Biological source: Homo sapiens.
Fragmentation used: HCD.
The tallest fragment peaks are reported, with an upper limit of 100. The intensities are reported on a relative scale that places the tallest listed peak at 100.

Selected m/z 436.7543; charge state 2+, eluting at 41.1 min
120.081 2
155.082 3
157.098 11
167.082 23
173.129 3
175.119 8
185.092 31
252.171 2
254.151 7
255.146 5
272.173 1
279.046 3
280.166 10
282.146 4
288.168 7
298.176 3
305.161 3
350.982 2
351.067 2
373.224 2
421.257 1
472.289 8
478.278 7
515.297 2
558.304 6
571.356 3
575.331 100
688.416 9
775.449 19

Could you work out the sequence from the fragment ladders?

A precursor at m/z 436.7543 with charge 2+ means a neutral mass of 871.494 Da.

y series, reading in from the C-terminus, initial value water plus a proton (19.018):
y1 175.119: +156.101 = R
y3 421.257: +246.138 = a gap that could be F + V
y4 478.278: +57.021 = G
y5 575.331: +97.053 = P
y6 688.416: +113.085 = L/I
y7 775.449: +87.033 = S
MH+ - last y ion: 97.05 = P

In the b series, reading runs from the N-terminus and begins at a proton (1.007):
b2 185.092: +184.085 = a gap that could be P + S
b3 298.176: +113.084 = L/I

The steps fix PSLPG{246.138}R, where a mass stands for residues that they leave open. I and L are not distinguished.

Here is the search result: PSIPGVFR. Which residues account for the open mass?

VF weighs 246.137, for the gap of 246.138.
The peptide's calculated mass is 871.492 Da.

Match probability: 99%
Fragment ions: 175.119 [y(1)], 421.257 [y(3)], 478.278 [y(4)], 575.331 [y(5)], 288.168 [y(5)²⁺], 688.416 [y(6)], 775.449 [y(7)], 185.092 [b(2)], 298.176 [b(3)], 305.161 [y(2)-NH3], 558.304 [y(5)-NH3], 167.082 [b(2)-H2O], 280.166 [b(3)-H2O], 157.098 [a(2)], 155.082 [internal PG], 254.151 [internal PGV], 120.081 [imm(F)]